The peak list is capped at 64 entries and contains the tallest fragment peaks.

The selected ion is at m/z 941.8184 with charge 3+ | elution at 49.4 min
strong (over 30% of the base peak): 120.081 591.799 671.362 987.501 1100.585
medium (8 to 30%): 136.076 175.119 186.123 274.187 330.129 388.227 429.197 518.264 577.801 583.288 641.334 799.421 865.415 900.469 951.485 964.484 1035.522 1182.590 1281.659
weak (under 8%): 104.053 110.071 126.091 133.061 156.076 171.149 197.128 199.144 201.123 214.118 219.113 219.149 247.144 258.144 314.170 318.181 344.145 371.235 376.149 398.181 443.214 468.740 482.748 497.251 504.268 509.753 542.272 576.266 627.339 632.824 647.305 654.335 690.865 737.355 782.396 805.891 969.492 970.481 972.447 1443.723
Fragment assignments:
110.071: imm. H
120.081: imm. F
126.091: imm. K(ac)-NH3
171.149: internal-VV-CO
175.119: y1
186.123: a2
199.144: internal-VV
201.123: internal-VT
214.118: b2
219.113: internal-AF
219.149: internal-FV-CO
247.144: internal-FV
274.187: y2
314.170: internal-VVD
318.181: internal-VAF
330.129: internal-VDD
344.145: internal-DDL
388.227: y3
398.181: internal-PWN
429.197: internal-VVDD
443.214: internal-VDDL
482.748: b8++
497.251: internal-PWNV
509.753: b9-NH3++
518.264: b9++
583.288: b10-NH3++
591.799: b10++
632.824: b11-NH3++
641.334: b11++
654.335: y5-NH3
671.362: y5
690.865: b12++
737.355: b6
782.396: y6-NH3
799.421: y6
805.891: b14++
865.415: b7
900.469: y7
964.484: b8
969.492: y8-H2O
970.481: y8-NH3
987.501: y8
1035.522: b9
1100.585: y9
1182.590: b10
1281.659: b11
1443.723: y12
Call: NVTK(ac)HDQVAFVVDDLISTQPWNVR
Est. probability: 99%
PTMs: acetylation on K4
Elemental formula: C126H195N35O39
Monoisotopic mass: 2822.4351 Da
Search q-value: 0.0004
From protein: Pyridoxamine 5'-phosphate oxidase N-terminal domain-containing protein (actVA2, Q93IZ3)
Observed mass: 2822.433 Da

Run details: The material is from Streptomyces coelicolor. Digestion enzyme: trypsin. The peptide ions were fragmented by HCD; the mass spectrometer was Q Exactive HF-X.